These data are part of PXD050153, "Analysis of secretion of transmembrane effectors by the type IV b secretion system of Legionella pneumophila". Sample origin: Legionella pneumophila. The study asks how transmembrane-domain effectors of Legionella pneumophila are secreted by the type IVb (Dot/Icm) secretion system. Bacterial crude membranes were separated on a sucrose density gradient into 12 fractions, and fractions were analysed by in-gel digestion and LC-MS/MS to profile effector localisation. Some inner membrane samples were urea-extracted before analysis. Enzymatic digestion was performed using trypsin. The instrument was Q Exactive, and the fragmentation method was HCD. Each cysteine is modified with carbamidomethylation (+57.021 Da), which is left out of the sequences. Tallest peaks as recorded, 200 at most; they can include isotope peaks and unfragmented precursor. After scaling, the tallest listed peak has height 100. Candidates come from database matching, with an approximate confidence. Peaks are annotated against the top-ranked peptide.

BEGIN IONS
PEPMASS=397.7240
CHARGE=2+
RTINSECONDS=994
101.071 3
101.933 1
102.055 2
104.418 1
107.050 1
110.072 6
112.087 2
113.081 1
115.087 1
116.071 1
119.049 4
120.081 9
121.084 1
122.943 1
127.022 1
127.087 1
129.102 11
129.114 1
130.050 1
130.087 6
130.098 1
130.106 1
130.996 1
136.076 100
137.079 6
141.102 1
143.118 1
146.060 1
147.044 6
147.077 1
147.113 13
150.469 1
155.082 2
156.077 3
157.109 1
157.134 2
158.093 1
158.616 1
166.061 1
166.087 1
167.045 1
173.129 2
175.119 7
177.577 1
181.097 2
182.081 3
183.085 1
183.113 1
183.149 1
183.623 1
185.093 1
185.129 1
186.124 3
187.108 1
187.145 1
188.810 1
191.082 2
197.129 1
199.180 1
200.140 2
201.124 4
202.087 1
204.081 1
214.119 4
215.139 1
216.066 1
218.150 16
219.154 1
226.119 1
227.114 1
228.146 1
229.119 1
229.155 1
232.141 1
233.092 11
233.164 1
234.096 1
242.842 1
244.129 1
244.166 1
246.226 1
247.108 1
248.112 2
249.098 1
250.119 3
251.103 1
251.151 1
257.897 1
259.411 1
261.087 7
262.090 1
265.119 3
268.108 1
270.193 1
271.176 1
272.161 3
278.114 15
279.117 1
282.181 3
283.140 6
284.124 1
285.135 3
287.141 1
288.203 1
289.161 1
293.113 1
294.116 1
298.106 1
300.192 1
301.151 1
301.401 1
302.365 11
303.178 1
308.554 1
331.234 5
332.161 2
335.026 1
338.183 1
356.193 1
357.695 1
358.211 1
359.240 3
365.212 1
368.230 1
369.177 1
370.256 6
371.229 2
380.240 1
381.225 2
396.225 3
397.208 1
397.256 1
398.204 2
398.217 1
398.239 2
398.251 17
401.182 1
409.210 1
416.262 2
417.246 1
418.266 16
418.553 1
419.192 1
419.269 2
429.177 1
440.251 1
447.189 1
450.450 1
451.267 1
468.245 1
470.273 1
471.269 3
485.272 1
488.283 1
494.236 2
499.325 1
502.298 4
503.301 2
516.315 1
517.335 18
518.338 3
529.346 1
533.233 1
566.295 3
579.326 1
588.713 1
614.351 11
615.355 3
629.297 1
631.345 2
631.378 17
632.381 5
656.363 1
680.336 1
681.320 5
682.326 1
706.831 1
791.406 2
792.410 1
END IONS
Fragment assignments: y1 at 147.113, y2 at 218.150, y3 at 331.234, y4 at 418.266, y5 at 517.335, y6 at 631.378, b2 at 278.114, y1-H2O at 129.102, y1-NH3 at 130.087, y2-H2O at 200.140, y2-NH3 at 201.124, y5-H2O at 499.325, y6-NH3 at 614.351, b2-NH3 at 261.087, b4-NH3 at 447.189, a2 at 250.119, IA-CO internal at 157.134, IA internal at 185.129, NV-CO internal at 186.124, VS internal at 187.108, NV internal at 214.119, SIA internal at 272.161, VSI-H2O internal at 282.181, NVS-H2O internal at 283.140, VSI internal at 300.192, NVS internal at 301.151, VSIA internal at 371.229, imm. Y at 136.076, imm. Y isotope at 137.079, y2 isotope at 219.154, b2-NH3 isotope at 262.090, b2 isotope at 279.117, y4 isotope at 419.269, y5 isotope at 518.338, y6-NH3 isotope at 615.355, y6 isotope at 632.381
Proposed sequence: YNVSIAK (confidence 0.99)
Molecular formula: C36H59N9O11
Matched intensity: 58%
Observed mass: 793.433 Da
Stretches of unproven order: none